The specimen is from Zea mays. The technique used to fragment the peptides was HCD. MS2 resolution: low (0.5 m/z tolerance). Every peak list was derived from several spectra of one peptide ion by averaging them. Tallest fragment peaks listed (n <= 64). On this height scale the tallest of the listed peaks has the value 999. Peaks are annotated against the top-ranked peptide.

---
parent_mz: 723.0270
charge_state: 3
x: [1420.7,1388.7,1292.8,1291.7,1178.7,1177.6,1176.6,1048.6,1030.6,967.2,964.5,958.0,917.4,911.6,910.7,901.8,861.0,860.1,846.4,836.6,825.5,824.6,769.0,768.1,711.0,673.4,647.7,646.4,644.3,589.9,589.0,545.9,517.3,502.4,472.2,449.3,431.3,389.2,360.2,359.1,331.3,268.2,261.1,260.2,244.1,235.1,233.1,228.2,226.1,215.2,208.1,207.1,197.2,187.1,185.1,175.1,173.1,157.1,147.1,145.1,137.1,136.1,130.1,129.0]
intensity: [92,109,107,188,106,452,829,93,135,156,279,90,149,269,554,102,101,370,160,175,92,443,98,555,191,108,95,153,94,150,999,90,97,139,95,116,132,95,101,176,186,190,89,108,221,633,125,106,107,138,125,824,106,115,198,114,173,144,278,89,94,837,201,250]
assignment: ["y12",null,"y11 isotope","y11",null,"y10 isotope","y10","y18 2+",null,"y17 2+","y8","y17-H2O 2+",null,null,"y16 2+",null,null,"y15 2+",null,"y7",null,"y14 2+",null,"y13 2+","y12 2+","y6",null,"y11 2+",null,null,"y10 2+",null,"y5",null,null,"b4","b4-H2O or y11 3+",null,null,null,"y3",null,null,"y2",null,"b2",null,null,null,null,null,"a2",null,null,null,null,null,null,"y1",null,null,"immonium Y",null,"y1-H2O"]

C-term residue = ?
Lysine (K)

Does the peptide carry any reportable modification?
Negative.

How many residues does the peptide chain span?
The peptide has 19 residues.

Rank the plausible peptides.
  AYITALNEDPDQYRADALK, 99%

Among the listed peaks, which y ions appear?
y1, y2, y3, y5, y6, y7, y8, y10, y11, y12, y13, y14, y15, y16, y17 and y18.

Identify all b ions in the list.
b2 and b4.

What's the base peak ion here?
The identity of the m/z 589.0 peak is y10 2+: the last 10 residues (PDQYRADALK), charge 2+.

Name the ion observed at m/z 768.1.
m/z: 768.1 | Ion: y13 2+ | Description: the last 13 residues (NEDPDQYRADALK), charge 2+